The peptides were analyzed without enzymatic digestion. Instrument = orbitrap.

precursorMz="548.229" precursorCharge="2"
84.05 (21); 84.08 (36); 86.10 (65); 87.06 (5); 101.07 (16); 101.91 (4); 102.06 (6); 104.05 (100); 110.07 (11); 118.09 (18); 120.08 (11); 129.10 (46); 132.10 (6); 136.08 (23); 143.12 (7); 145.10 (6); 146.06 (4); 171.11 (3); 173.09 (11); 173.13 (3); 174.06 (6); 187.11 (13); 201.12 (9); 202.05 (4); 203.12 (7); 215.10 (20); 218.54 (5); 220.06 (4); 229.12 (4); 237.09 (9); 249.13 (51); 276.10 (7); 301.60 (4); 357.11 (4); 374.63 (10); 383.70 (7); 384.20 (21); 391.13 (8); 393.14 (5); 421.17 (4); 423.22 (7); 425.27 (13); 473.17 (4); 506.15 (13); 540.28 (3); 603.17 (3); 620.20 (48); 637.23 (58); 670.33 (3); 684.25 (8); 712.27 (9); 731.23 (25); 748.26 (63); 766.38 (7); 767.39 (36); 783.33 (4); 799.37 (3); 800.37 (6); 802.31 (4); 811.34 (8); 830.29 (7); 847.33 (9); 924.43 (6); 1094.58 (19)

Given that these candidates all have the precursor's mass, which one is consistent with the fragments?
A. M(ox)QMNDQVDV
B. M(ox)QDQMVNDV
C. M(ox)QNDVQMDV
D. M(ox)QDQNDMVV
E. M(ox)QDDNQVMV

M(ox)QDDNQVMV, labeled E. Matched b and y ions per candidate: 2 for A, 3 for B, 2 for C, 4 for D and 8 for E.

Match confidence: 99%
Peak annotations:
  104.05 Imm-M
  748.26 b6
  249.13 y2
  620.20 b5
  731.23 b6-NH3
  84.05 Imm-Q-NH3
  118.09 y1
  101.07 Imm-Q
  506.15 b4
  847.33 b7
  391.13 b3
  276.10 b2
  87.06 Imm-N
  473.17 int(QDDN)
  783.33 b7-CH4SO
  603.17 b5-NH3